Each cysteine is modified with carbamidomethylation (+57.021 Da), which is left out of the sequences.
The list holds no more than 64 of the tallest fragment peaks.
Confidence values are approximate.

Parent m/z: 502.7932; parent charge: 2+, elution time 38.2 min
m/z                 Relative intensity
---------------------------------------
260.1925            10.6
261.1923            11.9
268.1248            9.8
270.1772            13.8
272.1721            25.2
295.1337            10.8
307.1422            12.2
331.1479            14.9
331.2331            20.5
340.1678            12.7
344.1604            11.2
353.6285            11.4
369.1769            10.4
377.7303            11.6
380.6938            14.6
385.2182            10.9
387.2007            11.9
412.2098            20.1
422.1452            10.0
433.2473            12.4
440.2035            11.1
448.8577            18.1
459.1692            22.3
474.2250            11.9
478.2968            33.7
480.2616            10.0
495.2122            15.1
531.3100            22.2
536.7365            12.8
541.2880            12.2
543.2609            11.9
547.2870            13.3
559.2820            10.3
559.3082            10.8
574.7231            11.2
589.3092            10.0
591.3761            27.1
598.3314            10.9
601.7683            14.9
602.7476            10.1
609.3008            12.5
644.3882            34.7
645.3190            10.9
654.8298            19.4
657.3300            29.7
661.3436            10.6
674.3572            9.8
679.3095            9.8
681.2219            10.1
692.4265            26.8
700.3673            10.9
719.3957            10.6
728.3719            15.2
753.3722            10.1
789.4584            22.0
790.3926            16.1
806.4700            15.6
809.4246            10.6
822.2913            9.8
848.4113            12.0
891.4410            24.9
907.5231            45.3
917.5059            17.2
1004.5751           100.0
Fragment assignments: y2 (260.1925), y3 (331.2331), y4 (478.2968), y5 (591.3761), y6 (692.4265), y7 (806.4700), y8 (907.5231), b6 (674.3572), y7-17 (789.4584), b3-18 (295.1337), b6-17 (657.3300), b7-17 (728.3719)
Possible peptides:
- PTNTLFAIK [0.99]
Modified residues: none
Monoisotopic mass: 1003.5702 Da
Source protein: Chaperone protein DnaK (dnaK, P20442)
Residues: 62-70

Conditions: The sample material stems from Caulobacter vibrioides NA1000. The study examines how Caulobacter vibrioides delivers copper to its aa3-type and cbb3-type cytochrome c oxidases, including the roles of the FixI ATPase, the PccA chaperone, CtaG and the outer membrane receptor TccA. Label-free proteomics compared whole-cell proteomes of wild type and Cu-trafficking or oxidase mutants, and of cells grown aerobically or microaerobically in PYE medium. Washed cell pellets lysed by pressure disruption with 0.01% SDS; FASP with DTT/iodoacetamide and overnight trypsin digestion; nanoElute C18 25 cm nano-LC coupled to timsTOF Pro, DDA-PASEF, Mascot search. Recorded for this sample: strain: NA1000; material: whole cells. Enzymatic digestion was performed using trypsin. Source instrument: timsTOF Pro.